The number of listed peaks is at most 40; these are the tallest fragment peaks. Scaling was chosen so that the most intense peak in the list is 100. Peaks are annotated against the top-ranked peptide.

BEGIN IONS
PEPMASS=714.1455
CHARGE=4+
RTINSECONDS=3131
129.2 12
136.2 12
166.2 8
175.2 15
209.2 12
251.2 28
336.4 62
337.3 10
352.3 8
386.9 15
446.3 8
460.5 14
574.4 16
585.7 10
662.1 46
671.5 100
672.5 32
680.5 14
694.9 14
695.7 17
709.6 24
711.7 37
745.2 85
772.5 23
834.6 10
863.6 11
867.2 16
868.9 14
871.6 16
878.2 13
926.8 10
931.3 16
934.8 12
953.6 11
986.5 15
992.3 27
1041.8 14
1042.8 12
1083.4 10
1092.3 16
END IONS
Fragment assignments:
175.2 y1
460.5 y4
574.4 y5
671.5 y6
336.4 y6^2
772.5 y7
386.9 y7^2
871.6 y8
986.5 y9
251.2 b2
352.3 b3
834.6 b7
878.2 b15^2
934.8 b16^2
992.3 b17^2
662.1 b17^3
1041.8 b18^2
694.9 b18^3
1092.3 b19^2
1083.4 b19-H2O^2
672.5 y6 iso1
Putative IDs:
1. LHTIKQIIDQDKHALLDVTPNAVDR	0.99
Modifications: none | Calculated mass: 2852.5508 Da | Mass error: +0.7 ppm | Backbone bonds with an ion: 11 of 24 | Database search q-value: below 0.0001 | Source protein: Tight junction protein 1 (Tjp1, P39447) | Protein's organism: Mus musculus

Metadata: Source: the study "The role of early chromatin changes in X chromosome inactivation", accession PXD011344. This one is from Mus musculus. Proteins were cut into peptides with trypsin. The instrument was Orbitrap Fusion, and the fragmentation method was HCD. Expect fragment mass errors of up to 0.5 m/z.